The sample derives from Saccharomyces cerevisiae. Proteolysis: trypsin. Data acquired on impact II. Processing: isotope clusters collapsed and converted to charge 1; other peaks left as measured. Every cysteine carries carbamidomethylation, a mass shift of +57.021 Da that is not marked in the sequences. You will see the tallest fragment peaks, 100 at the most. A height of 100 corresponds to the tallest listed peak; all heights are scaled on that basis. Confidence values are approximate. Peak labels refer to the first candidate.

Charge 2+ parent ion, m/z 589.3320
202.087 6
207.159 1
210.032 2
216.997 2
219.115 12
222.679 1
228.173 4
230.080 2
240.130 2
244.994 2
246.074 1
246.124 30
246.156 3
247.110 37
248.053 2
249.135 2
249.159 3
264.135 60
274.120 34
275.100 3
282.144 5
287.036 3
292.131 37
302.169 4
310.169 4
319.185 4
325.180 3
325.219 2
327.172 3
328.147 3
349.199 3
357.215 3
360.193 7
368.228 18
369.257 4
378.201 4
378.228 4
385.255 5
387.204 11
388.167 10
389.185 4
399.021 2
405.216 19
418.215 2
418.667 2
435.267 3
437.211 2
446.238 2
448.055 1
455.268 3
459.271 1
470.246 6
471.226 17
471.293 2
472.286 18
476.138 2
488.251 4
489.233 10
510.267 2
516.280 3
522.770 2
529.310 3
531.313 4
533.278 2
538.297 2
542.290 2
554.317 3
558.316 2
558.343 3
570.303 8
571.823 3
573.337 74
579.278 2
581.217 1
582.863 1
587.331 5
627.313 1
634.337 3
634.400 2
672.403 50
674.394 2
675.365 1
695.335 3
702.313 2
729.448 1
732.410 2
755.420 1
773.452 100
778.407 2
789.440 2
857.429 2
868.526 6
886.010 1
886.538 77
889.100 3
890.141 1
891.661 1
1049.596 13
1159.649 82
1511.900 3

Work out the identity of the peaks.
385.255 (y3); 472.286 (y4); 573.337 (y5); 672.403 (y6); 773.452 (y7); 886.538 (y8); 1049.596 (y9); 292.131 (b2); 405.216 (b3); 368.228 (y3-NH3); 455.268 (y4-NH3); 378.228 (y7-H2O++); 868.526 (y8-H2O); 274.120 (b2-H2O); 275.100 (b2-NH3); 387.204 (b3-H2O); 488.251 (b4-H2O); 489.233 (b4-NH3); 264.135 (a2); 302.169 (TVT internal); 360.193 (YLT-H2O internal); 378.201 (YLT internal)

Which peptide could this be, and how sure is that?
1) QYLTVTSPLR (confidence 99%)

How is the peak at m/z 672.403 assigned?
m/z 672.403 is assigned as y6, that is, the last 6 residues (VTSPLR), charge 1+.